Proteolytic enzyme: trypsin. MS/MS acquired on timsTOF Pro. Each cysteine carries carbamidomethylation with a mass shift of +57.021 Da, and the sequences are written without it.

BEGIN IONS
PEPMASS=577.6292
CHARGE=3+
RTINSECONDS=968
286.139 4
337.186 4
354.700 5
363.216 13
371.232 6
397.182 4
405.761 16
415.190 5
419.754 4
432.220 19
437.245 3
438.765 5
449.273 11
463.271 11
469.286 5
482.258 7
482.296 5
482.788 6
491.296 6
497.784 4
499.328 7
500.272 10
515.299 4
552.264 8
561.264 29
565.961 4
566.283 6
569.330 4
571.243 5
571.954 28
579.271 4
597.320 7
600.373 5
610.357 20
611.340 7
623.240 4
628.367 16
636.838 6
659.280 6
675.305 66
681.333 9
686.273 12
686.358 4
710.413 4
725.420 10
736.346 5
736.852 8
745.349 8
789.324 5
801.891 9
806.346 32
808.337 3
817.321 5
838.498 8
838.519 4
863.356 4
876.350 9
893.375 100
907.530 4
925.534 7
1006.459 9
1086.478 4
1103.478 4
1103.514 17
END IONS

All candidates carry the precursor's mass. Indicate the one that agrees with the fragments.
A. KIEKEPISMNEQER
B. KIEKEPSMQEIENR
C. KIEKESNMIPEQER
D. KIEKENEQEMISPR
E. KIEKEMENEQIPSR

Result: A, KIEKEPISMNEQER. Matches (b and y ions) = 19 for A, 10 for B, 9 for C, 7 for D and 7 for E.

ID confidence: 99%
Matched peaks: b6-NH3^2+ 354.700, b6^2+ 363.216, b3 371.232, y3-NH3 415.190, b7^2+ 419.754, y3 432.220, b8^2+ 463.271, b4-NH3 482.296, b4 499.328, int IEKE 500.272, y9^2+ 552.264, y4 561.264, parent-NH3^3+ 571.954, a5 600.373, b5-H2O 610.357, b5-NH3 611.340, b5 628.367, y5 675.305, b6 725.420, y12-H2O^2+ 736.346, y12-H2O^2+ isotope 736.852, y12^2+ 745.349, y6-NH3 789.324, y13^2+ 801.891, y6 806.346, b7 838.498, y7-NH3 876.350, y7 893.375, b8-H2O 907.530, b8 925.534, y8 1006.459, y9-NH3 1086.478, y9 1103.514